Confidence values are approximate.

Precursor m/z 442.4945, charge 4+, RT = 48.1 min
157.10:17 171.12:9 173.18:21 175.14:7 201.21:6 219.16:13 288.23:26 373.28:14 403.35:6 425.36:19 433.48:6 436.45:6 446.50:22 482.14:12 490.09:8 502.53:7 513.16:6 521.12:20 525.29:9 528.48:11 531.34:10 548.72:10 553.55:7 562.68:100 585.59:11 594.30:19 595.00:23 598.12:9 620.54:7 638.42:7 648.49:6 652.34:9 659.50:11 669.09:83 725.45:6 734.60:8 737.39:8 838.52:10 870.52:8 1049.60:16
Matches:
  ALDMPDRLPVKQDIR	very strong
Mods: none
Formula: C76H131N23O23S
Calculated mass: 1765.9509 Da
Mass error: -1.1 ppm
Share of listed intensity explained: 54%
Backbone bonds with an ion: 9 of 14
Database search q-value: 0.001
Protein: Ankyrin-2 isoform X1 (ANK2, A0ABM5GJJ7)
Location: 3368-3382
Organism: Pogona vitticeps
Residues the ladder does not order: A1-D3, R7-V10
Annotation: a(2) or y(1)-18 (157.10), y(1) (175.14), y(2) (288.23), y(3) (403.35), y(11)^3 (446.50), y(12)^3 (490.09), b(5) or y(13)^3 (528.48), y(4) (531.34), y(9)^2 (562.68), y(10)^2 (620.54), y(5) (659.50), y(11)^2 (669.09), y(12)-18^2 (725.45), y(12)^2 (734.60), y(7)-17 (838.52)

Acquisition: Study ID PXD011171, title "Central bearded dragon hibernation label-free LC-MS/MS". The biological material was derived from Pogona vitticeps. Tissue homogenized in RIPA buffer with protease inhibitors, trypsin digestion, nanoLC C18 60 min gradient, Orbitrap Fusion Lumos positive DDA, HCD with ion-trap MS2, label-free quantification, Mascot search. The digestion used trypsin. Run on Orbitrap Fusion Lumos. The fragment scans are low resolution (about ±0.5 m/z).